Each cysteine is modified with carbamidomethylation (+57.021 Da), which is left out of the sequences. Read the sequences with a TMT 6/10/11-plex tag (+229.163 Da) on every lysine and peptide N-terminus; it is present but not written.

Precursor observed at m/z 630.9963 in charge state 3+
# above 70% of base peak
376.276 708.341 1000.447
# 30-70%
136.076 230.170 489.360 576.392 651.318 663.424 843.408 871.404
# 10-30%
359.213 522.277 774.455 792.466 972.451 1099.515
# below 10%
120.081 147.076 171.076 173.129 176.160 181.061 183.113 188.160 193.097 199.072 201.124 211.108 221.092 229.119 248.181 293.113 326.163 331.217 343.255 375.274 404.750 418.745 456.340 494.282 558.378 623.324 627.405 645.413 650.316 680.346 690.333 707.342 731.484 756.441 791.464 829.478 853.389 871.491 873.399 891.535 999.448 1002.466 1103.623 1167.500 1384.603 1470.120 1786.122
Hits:
1) EYEGYEVESSLK, probability 99%
Modifications: only the fixed ones; Monoisotopic mass: 1889.9664 Da; Bonds covered: 11 of 11; Precursor neutral mass: 1889.967 Da
Peak assignments: 1000.447: b6, 376.276: y1, 708.341: b4, 871.404: b5, 663.424: y4, 136.076: imm. Y, 489.360: y2, 230.170: tag ion, 576.392: y3, 843.408: a5, 651.318: b3, 792.466: y5, 972.451: a6, 359.213: b1, 522.277: b2, 774.455: y5-H2O, 1099.515: b7, 201.124: internal-SL, 331.217: a1, 229.119: internal-EV, 193.097: internal-GY-CO, 623.324: a3, 183.113: internal-SL-H2O, 293.113: internal-YE, 891.535: y6, 494.282: a2, 173.129: internal-SL-CO, 690.333: b4-H2O, 853.389: b5-H2O, 680.346: a4, 221.092: internal-GY, 558.378: y3-H2O, 1384.603: b10-H2O, 645.413: y4-H2O, 211.108: internal-EV-H2O

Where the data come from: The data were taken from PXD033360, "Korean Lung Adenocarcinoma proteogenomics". Species of origin: Homo sapiens. Conditions of this sample: material: lung tissue; clinical group: never-smoker lung adenocarcinoma without EGFR or ALK alteration; extract: tryptic peptides, high-pH reversed-phase fraction, global proteome; fraction: 15. enzyme=trypsin. The measurements used Q Exactive as the mass spectrometer and HCD for fragmentation.